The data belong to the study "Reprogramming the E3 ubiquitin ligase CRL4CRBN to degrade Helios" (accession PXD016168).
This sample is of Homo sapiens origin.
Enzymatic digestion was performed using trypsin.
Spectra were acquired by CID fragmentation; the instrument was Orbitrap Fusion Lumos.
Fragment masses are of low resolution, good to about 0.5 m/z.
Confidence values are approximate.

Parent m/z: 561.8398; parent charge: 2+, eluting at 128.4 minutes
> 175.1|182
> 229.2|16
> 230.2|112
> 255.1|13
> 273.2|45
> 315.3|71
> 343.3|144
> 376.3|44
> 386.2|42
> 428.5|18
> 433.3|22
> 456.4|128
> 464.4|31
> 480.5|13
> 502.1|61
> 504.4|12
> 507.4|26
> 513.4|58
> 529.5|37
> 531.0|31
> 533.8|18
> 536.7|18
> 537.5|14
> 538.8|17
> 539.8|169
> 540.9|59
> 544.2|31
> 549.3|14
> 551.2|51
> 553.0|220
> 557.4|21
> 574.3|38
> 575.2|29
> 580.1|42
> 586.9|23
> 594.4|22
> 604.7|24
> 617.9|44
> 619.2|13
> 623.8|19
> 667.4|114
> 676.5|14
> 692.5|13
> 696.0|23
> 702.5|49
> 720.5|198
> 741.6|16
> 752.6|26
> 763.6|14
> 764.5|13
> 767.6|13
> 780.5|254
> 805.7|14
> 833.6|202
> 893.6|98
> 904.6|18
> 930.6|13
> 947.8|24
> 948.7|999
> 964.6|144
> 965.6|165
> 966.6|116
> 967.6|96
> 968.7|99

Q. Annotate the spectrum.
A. y1 175.1, y5 667.4, y6 780.5, b1 343.3, b2 456.4, b3 557.4, b4 720.5, b5 833.6, b6 948.7, y2-NH3 273.2, y3-NH3 386.2, b4-H2O 702.5, a1 315.3, a3 529.5, precursor-H2O++ 553.0

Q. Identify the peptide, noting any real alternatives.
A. {"[TMT6plex]-LLTYLDR": 0.99}

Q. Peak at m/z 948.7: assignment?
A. Peak m/z 948.7 -> b6: the first 6 residues (LLTYLD), charge 1+.

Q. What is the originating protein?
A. NBAS subunit of NRZ tethering complex (NBAS, A2RRP1), residues 688 to 694.